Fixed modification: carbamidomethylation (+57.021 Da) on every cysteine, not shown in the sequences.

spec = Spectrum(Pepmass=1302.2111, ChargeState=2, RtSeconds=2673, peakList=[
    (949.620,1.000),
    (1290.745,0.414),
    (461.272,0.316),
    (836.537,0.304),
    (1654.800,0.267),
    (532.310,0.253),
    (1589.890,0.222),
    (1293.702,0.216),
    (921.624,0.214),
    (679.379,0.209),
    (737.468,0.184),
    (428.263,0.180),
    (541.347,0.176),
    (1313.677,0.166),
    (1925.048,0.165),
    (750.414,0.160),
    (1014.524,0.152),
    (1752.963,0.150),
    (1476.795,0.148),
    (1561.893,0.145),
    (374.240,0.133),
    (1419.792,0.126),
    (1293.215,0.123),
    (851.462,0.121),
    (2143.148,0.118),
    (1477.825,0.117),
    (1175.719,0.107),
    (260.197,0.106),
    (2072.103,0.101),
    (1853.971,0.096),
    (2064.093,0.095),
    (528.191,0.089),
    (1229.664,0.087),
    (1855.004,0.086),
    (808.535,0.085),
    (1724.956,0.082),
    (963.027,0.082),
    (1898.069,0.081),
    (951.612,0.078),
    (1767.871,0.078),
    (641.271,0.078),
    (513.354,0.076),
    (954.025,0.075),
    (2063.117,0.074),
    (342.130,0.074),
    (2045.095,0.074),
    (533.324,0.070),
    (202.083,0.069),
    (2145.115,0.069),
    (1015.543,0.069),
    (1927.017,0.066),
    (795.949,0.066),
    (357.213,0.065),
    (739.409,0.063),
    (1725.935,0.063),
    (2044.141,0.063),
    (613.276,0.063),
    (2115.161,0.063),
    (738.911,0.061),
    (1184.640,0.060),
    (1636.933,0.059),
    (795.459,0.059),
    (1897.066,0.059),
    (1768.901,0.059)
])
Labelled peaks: 260.197 y2 +IK; 374.240 y3 +N; 461.272 y4 +S; 532.310 y5 +A; 679.379 y6 +F; 750.414 y7 +A; 851.462 y8 +T; 1014.524 y9 +Y; 1184.640 y11 +GI; 1313.677 y12 +E; 1654.800 y15 +PED; 1767.871 y16 +L; 428.263 b4; 541.347 b5 +I; 737.468 b7 +PV; 836.537 b8 +V; 949.620 b9 +L; 1175.719 b11 +PE; 1290.745 b12 +D; 1419.792 b13 +E; 1476.795 b14 +G; 738.911 b14 2+; 1589.890 b15 +I; 795.459 b15 2+; 1752.963 b16 +Y; 1925.048 b18 +TA; 963.027 b18 2+; 2072.103 b19 +F; 2143.148 b20 +A; 357.213 y3-NH3; 954.025 b18-H2O 2+; 513.354 a5; 921.624 a9; 1561.893 a15; 1724.956 a16; 2115.161 a20; 1293.215 precursor-H2O 2+; 1293.702 precursor-NH3 2+; 202.083 internal-SN; 342.130 internal-PED; 528.191 internal-PEDEG; 739.409 b14 2+ 13C
Proposed peptide: ASLRIPVVLPEDEGIYTAFASNIK (confidence 0.99)
Calculated mass: 2602.4007 Da | Error: +2.7 ppm | Share of listed intensity explained: 81% | Bond coverage: 17 of 23

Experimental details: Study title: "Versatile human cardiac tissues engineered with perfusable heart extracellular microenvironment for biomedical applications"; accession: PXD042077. The sample was obtained from Sus scrofa domesticus. Porcine hearts decellularized and processed to ECM hydrogel; bottom-up proteomics digestion; LC-MS/MS on Q Exactive HF. Enzymatic digestion was performed using trypsin. The peptide ions were fragmented by HCD; the mass spectrometer was Q Exactive HF.